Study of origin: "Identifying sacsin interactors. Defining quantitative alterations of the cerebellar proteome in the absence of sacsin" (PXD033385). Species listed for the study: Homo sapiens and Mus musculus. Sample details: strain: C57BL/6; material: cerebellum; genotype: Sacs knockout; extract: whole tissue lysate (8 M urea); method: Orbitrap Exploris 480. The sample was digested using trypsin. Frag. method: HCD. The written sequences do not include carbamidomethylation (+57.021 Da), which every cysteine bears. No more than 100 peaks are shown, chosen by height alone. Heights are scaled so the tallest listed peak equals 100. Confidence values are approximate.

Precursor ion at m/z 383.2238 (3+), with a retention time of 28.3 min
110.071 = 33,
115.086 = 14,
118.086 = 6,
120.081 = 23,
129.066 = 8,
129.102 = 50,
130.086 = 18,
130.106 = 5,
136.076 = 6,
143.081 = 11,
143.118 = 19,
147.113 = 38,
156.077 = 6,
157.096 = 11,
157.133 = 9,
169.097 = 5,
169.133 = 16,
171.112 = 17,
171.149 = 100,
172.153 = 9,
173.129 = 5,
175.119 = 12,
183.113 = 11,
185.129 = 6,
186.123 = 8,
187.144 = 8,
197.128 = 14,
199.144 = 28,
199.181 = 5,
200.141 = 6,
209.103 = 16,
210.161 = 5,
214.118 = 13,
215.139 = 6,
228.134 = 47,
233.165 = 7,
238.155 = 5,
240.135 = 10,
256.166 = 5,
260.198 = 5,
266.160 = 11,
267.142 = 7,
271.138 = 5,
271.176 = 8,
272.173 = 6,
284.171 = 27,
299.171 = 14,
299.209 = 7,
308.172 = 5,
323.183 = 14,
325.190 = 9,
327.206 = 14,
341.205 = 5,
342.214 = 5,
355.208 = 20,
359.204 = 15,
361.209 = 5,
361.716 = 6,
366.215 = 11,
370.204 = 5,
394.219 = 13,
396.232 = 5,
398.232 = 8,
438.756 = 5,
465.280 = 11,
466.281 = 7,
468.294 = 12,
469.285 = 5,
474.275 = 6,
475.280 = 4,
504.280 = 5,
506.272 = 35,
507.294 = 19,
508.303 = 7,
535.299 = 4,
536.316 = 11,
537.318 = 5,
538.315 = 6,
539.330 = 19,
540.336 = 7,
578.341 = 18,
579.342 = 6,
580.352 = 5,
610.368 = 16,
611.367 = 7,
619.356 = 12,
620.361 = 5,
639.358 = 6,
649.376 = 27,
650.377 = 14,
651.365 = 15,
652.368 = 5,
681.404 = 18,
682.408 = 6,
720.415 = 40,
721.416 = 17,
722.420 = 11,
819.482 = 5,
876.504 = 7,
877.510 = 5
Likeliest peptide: VQAPPNIVGPR (65%) or another sequence or form (35%)
Measured neutral mass: 1146.650 Da
Fragment ions: 175.119 y1, 200.141 a2, 228.134 b2, 271.176 y5^2, 272.173 y2, 299.171 b3, 396.232 b4, 720.415 b7, 721.416 b7 isotope, 722.420 b7 2nd isotope, 819.482 b8, 876.504 b9, 877.510 b9 isotope